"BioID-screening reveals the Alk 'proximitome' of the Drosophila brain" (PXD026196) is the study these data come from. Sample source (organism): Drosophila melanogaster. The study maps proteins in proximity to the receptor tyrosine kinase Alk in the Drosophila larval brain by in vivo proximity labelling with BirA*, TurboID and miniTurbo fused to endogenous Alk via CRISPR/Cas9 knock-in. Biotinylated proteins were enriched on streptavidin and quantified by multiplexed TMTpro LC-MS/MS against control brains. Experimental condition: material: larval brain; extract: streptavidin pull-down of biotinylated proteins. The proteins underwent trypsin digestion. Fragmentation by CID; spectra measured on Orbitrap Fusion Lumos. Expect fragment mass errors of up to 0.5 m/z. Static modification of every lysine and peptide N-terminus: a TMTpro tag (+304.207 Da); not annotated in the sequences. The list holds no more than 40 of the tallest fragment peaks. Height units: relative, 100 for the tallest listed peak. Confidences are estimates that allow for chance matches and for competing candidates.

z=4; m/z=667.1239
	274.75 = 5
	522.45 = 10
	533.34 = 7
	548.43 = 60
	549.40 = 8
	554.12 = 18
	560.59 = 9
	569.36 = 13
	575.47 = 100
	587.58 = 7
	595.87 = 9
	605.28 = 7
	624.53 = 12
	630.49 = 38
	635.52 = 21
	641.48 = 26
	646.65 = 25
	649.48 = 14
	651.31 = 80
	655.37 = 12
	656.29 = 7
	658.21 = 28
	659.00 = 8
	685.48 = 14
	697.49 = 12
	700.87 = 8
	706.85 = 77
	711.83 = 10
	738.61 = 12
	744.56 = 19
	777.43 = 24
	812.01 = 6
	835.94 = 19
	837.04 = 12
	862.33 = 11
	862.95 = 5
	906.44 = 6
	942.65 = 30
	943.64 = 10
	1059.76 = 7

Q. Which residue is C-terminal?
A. Lysine, written K.

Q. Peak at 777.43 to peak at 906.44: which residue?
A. The gap comes to 129.01. The residue that fits is glutamate (E), residue mass 129.04.

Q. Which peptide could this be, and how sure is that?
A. LDEDEHM[+15.9949]TKPTPVPK
Chance of being right: 99%

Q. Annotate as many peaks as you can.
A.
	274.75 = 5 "y2++"
	522.45 = 10 "b6++"
	533.34 = 7 "b2"
	548.43 = 60 "y2"
	549.40 = 8 "y2 13C"
	554.12 = 18 "?"
	560.59 = 9 "?"
	569.36 = 13 "?"
	575.47 = 100 "b9+++"
	587.58 = 7 "?"
	595.87 = 9 "b7++"
	605.28 = 7 "?"
	624.53 = 12 "?"
	630.49 = 38 "y11+++ or y3-NH3"
	635.52 = 21 "?"
	641.48 = 26 "b11+++"
	646.65 = 25 "b8++"
	649.48 = 14 "?"
	651.31 = 80 "?"
	655.37 = 12 "?"
	656.29 = 7 "?"
	658.21 = 28 "?"
	659.00 = 8 "?"
	685.48 = 14 "?"
	697.49 = 12 "?"
	700.87 = 8 "?"
	706.85 = 77 "b13+++"
	711.83 = 10 "y13+++"
	738.61 = 12 "y8++"
	744.56 = 19 "y4"
	777.43 = 24 "b4"
	812.01 = 6 "y9++"
	835.94 = 19 "?"
	837.04 = 12 "?"
	862.33 = 11 "b9++"
	862.95 = 5 "?"
	906.44 = 6 "b5"
	942.65 = 30 "y6"
	943.64 = 10 "y6 13C"
	1059.76 = 7 "b13++"

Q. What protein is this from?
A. Putative rRNA methyltransferase (dSpb1, Q9VXK5), residues 671 to 685.

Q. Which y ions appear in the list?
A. y2, y4, y6, y8, y9 and y13.